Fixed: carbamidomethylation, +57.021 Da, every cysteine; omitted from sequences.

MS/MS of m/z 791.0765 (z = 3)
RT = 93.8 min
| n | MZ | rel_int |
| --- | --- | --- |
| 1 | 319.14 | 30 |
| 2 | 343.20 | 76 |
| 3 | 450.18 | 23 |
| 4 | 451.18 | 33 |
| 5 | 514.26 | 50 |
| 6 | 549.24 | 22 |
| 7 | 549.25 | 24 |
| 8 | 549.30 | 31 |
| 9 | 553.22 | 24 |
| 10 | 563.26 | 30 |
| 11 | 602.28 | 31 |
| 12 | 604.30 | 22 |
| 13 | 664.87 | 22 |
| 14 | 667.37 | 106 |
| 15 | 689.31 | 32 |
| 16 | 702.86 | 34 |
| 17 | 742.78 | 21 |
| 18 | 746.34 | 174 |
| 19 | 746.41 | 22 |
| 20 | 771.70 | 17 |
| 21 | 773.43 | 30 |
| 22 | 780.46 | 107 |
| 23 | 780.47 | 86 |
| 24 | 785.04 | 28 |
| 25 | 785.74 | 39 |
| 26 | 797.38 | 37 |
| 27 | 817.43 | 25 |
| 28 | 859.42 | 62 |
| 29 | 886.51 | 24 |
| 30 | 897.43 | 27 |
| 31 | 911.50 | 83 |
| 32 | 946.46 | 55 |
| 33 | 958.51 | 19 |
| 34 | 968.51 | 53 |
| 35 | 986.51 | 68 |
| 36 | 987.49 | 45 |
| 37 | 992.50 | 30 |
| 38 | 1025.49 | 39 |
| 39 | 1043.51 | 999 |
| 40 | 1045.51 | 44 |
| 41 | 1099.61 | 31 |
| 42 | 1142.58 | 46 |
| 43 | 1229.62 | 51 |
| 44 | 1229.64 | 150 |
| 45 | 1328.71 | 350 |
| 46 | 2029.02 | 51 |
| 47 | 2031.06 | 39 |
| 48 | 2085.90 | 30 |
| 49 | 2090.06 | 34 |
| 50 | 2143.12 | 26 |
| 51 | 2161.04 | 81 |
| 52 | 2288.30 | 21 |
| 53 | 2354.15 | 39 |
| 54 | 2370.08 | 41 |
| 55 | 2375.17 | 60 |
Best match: TQLPNLIMGFNVPSLGSSENPR
Chance of being right: 0.99
Modifications: none | Molecular formula: C103H167N29O33S | Mass error: +3.2 ppm | Matched intensity: 65% | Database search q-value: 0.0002 | Order not shown by the fragments: T1-L3, P4-L6, F10-N11, S18-R22
Interpreted peaks: {"int GFN": 319.14, "b3": 343.20, "int MGFN": 450.18, "y5": 602.28, "b6": 667.37, "y6": 689.31, "y7": 746.34, "b7": 780.46, "y8": 859.42, "b8": 911.50, "y9": 946.46, "b9": 968.51, "y10-H2O": 1025.49, "y10": 1043.51, "y11": 1142.58, "b11": 1229.64, "b12": 1328.71, "y19": 2029.02}

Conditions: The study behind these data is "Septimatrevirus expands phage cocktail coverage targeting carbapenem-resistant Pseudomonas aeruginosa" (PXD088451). The digestion used trypsin. Analysis was carried out on timsTOF HT.